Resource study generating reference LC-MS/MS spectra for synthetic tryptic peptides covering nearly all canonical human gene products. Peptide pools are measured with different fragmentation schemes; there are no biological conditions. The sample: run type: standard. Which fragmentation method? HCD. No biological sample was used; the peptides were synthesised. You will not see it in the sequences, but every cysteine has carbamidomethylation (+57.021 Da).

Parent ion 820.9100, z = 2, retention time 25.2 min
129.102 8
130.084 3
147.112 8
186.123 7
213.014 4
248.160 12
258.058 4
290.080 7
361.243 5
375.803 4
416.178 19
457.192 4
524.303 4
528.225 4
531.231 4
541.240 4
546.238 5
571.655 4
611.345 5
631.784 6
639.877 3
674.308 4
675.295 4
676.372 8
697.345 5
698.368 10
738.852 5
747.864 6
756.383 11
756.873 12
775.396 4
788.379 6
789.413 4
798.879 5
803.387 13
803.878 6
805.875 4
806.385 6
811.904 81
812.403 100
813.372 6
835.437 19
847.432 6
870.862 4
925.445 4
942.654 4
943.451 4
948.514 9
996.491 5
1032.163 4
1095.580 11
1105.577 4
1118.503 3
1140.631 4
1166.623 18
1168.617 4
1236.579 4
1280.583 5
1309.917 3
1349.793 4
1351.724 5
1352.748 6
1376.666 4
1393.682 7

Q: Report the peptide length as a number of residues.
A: The peptide is 14 residues long.

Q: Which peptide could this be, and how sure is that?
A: ECGKAFIHSSYLTK, probability 99%

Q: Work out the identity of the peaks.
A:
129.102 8 y1-H2O
130.084 3 y1-NH3
147.112 8 y1
186.123 7 int. GK
213.014 4 unassigned
248.160 12 y2
258.058 4 unassigned
290.080 7 b2
361.243 5 y3
375.803 4 unassigned
416.178 19 unassigned
457.192 4 b4-H2O
524.303 4 y4
528.225 4 b5-H2O
531.231 4 unassigned
541.240 4 unassigned
546.238 5 b5
571.655 4 unassigned
611.345 5 y5
631.784 6 b11-H2O^2
639.877 3 unassigned
674.308 4 unassigned
675.295 4 b6-H2O
676.372 8 y12^2
697.345 5 b12^2
698.368 10 y6
738.852 5 b13-H2O^2
747.864 6 b13^2
756.383 11 y13^2
756.873 12 unassigned
775.396 4 unassigned
788.379 6 b7-H2O
789.413 4 unassigned
798.879 5 unassigned
803.387 13 unassigned
803.878 6 unassigned
805.875 4 unassigned
806.385 6 b7
811.904 81 prec-H2O^2
812.403 100 prec-NH3^2
813.372 6 unassigned
835.437 19 y7
847.432 6 unassigned
870.862 4 unassigned
925.445 4 b8-H2O
942.654 4 unassigned
943.451 4 b8
948.514 9 y8
996.491 5 unassigned
1032.163 4 unassigned
1095.580 11 y9
1105.577 4 unassigned
1118.503 3 unassigned
1140.631 4 unassigned
1166.623 18 y10
1168.617 4 unassigned
1236.579 4 unassigned
1280.583 5 b11
1309.917 3 unassigned
1349.793 4 unassigned
1351.724 5 y12
1352.748 6 unassigned
1376.666 4 unassigned
1393.682 7 b12

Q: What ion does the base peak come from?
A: The peak at m/z 812.403 is prec-NH3^2: the whole peptide after loss of ammonia.

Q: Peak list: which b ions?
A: b2, b5, b7, b8, b11, b12 and b13.

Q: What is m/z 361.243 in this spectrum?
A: m/z 361.243 is identified as y3, representing the last 3 residues (LTK), charge 1+.

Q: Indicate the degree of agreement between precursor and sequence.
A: m/z calculated: 820.9087. Resulting error: +1.6 ppm.